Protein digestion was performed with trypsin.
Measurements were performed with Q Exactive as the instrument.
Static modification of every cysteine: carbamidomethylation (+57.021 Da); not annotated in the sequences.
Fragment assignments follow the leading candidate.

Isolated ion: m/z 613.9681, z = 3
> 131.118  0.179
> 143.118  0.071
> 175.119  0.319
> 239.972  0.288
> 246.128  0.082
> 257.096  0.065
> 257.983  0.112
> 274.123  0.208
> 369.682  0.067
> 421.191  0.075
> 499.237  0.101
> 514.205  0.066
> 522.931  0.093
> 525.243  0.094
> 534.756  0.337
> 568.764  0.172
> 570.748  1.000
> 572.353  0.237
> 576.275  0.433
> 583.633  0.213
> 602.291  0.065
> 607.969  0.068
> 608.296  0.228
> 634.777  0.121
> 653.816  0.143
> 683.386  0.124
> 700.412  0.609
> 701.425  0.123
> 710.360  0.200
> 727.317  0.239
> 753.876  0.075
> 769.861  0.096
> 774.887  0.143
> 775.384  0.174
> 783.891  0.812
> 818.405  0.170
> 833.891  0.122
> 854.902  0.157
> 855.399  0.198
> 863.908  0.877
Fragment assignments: y1 +R at 175.119, y5 at 572.353, y6 +Q at 700.412, y9 2+ +PWD(ca) at 568.764, y11 2+ +AV at 653.816, y12 2+ +L at 710.360, y13 2+ +F at 783.891, y13 3+ at 522.931, y14 2+ +C at 863.908, y14 3+ at 576.275, b2 +IC at 274.123, b3 +F at 421.191, y6-NH3 at 683.386, y13-H2O 2+ at 774.887, y13-NH3 2+ at 775.384, y14-H2O 2+ at 854.902, y14-NH3 2+ at 855.399, a2 at 246.128, precursor-H2O 3+ at 607.969, precursor-NH3 3+ at 608.296
Top hit: ICFLAVPWDQGQIVR with a calcium ion in place of two protons (+37.947 Da) (unlocalised) (prob. 90%)